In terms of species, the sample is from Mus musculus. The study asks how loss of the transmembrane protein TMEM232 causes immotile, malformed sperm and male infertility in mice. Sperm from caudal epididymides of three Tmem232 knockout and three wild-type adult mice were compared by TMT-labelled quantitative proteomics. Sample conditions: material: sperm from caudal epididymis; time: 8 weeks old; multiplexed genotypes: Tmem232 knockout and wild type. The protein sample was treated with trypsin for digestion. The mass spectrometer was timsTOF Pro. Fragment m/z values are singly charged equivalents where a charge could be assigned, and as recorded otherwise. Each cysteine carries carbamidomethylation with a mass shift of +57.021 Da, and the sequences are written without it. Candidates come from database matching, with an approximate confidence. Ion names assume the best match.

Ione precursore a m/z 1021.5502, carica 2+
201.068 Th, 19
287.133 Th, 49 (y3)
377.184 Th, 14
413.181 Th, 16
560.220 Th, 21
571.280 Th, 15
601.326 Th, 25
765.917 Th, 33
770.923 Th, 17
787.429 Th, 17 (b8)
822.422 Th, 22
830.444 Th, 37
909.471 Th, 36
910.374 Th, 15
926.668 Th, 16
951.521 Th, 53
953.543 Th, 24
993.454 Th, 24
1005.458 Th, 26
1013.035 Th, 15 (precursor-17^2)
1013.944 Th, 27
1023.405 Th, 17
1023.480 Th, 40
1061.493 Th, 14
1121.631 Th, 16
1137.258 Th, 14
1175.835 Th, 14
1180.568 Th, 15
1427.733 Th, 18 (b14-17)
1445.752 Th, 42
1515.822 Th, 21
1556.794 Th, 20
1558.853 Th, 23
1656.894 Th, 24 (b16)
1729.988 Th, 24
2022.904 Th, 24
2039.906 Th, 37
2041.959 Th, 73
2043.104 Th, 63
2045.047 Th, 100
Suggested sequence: IVYSPVAGTRPSESIVVPGN (confidence 0.40)
Neutral mass: 2041.086 Da